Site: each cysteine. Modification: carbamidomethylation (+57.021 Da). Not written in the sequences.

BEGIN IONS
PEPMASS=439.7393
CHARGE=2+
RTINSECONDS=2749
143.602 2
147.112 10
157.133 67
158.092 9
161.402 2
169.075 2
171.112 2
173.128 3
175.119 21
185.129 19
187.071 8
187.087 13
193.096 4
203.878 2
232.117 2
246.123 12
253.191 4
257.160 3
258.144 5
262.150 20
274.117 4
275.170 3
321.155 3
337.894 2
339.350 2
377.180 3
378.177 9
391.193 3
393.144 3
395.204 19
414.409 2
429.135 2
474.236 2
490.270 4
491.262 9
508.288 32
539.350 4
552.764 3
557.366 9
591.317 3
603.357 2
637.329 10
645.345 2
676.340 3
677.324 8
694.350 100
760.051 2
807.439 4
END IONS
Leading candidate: ALGELGYR
Posterior probability: 0.99
Modifications: none
Elemental formula: C39H63N11O12
Theoretical neutral mass: 877.4658 Da
Precursor error: -2.0 ppm
Backbone bonds with an ion: 6 of 7
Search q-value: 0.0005
Precursor neutral mass: 877.464 Da
Cleavage: one end was not made by the enzyme
Order not shown by the fragments: G6-Y7
Peak identities: 175.119 [y1], 395.204 [y3], 508.288 [y4], 637.329 [y5], 694.350 [y6], 807.439 [y7], 185.129 [b2], 158.092 [y1-NH3], 321.155 [y2-NH3], 378.177 [y3-NH3], 491.262 [y4-NH3], 676.340 [y6-H2O], 677.324 [y6-NH3], 157.133 [a2], 171.112 [LG internal], 187.071 [GE internal]

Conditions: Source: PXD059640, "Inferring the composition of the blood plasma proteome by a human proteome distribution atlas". The sample analysed here came from Homo sapiens. Proteolysis: trypsin. Instrument: Q Exactive; fragmentation: HCD.